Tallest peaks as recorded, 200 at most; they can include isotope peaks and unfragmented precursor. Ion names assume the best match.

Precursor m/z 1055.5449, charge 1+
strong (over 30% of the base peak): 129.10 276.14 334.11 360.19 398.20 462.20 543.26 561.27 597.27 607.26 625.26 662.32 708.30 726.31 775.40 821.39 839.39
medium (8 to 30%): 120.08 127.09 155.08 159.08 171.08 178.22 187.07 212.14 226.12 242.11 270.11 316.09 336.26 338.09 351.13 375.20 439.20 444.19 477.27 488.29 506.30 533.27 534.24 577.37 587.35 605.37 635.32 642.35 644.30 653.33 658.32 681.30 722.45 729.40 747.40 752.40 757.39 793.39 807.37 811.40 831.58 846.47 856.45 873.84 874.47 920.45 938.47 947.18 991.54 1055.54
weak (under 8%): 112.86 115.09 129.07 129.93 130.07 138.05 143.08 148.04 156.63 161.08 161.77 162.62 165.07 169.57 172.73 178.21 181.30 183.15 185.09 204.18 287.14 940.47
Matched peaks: 561.27 -> b5-CH4SO, 625.26 -> b5, 334.11 -> b3, 726.31 -> b6, 708.30 -> b6-H2O, 607.26 -> b5-H2O, 662.32 -> b6-CH4SO, 462.20 -> b4, 398.20 -> b4-CH4SO, 597.27 -> a5, 775.40 -> b7-CH4SO, 821.39 -> b7-H2O, 839.39 -> b7, 874.47 -> b8-CH4SO, 506.30 -> internal KYTI, 811.40 -> a7, 187.07 -> b2, 938.47 -> b8, 1055.54 -> precursor, 270.11 -> b3-CH4SO, 444.19 -> b4-H2O, 722.45 -> y6, 920.45 -> b8-H2O, 439.20 -> internal M[+15.9949]KY, 477.27 -> internal YTIV, 159.08 -> a2
Candidate peptides:
* DAM[+15.9949]KYTIVV (high, 99%)
Modified residues: oxidation on M3
Monoisotopic mass: 1054.5369 Da
Matched intensity: 52%
Bonds covered: 7 of 8
From protein: ATP synthase F(1) complex subunit alpha, mitochondrial (ATP5F1A, P25705)
Measured neutral mass: 1054.538 Da

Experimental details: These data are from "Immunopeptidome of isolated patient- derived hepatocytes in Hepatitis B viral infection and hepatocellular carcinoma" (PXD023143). Sample species: Homo sapiens. Experimental condition: extract: HLA-I bound peptides (immunoprecipitation). The workflow contained no protease digestion step. Fragmentation was carried out by HCD, with Orbitrap Fusion Lumos as the instrument.